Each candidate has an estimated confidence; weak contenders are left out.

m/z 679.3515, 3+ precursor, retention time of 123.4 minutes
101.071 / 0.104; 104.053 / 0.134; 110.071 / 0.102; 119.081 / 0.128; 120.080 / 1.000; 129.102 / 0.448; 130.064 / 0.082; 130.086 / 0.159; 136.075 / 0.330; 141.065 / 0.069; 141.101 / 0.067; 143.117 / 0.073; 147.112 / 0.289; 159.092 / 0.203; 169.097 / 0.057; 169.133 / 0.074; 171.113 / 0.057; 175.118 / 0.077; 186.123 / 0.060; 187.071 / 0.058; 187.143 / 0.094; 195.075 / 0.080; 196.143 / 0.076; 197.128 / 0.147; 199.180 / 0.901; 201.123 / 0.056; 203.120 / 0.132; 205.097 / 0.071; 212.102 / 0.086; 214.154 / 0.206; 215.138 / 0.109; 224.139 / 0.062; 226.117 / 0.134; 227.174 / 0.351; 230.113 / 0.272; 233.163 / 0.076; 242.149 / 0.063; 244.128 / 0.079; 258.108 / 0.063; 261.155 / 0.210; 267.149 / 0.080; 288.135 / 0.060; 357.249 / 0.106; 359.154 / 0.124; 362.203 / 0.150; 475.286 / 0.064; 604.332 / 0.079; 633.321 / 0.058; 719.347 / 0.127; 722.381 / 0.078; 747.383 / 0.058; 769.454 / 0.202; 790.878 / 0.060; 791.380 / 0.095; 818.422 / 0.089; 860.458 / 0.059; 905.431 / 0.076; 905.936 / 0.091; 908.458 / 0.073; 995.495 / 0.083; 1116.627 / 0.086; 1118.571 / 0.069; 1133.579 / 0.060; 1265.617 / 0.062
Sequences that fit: {"ILTQEWFDK(cam)VDELTNK": "moderate"}
Neutral mass: 2035.033 Da
Fragment assignments: 101.071: imm. Q, 120.080: imm. F, 129.102: y1-H2O, 130.086: y1-NH3, 147.112: y1, 159.092: imm. W, 187.143: internal LT-CO, 197.128: internal LT-H2O, 199.180: a2, 212.102: internal TQ-H2O, 215.138: internal LT, 227.174: b2, 230.113: internal TQ, 244.128: y2-NH3, 258.108: internal QE, 261.155: y2, 359.154: internal TQE, 362.203: y3, 475.286: y4, 604.332: y5, 633.321: y10^2+, 719.347: y6, 790.878: y12^2+, 791.380: y12^2+ isotope, 818.422: y7, 905.431: y14^2+, 905.936: y14^2+ isotope, 1118.571: y9, 1265.617: y10

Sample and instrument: Peptides were generated by digestion with trypsin. MS2 spectra: HCD, acquired on Q Exactive.